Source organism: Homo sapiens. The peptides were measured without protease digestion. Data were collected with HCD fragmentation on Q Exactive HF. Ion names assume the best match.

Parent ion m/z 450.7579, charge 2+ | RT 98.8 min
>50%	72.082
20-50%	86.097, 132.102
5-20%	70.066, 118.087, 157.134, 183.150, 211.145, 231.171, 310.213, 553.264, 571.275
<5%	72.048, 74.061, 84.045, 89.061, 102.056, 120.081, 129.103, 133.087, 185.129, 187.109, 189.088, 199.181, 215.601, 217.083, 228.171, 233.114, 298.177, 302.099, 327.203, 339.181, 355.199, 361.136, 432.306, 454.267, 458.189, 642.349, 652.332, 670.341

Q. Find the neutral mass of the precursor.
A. With 1.00728 as the proton mass, (m/z − 1.00728) × 2 = 899.501 Da.

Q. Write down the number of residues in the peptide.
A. The peptide has 9 residues.

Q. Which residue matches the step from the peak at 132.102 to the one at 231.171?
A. Delta = 99.069; match: valine (V) (residue mass 99.068).

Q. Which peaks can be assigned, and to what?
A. y1 +L = 132.102 | y2 +V = 231.171 | b2 +SE = 217.083 | b4 +GS = 361.136 | b5 +P = 458.189 | b6 +L = 571.275 | b7 +V = 670.341 | b6-H2O = 553.264 | b7-H2O = 652.332 | a2 = 189.088 | a7 = 642.349 | internal PL-CO = 183.150 | internal PL = 211.145 | internal SPL = 298.177 | internal PLV = 310.213 | internal GSPL = 355.199 | imm P = 70.066 | imm V = 72.082 | imm E-H2O = 84.045 | imm L/I = 86.097 | imm E = 102.056

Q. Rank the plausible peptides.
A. SEGSPLVVL
Certainty: high, 99%

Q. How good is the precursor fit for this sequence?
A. From the calculated m/z, 450.7555, an error of +5.4 ppm follows.

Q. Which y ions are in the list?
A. y1 and y2.

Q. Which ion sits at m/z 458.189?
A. m/z 458.189 is b5: the first 5 residues (SEGSP), charge 1+.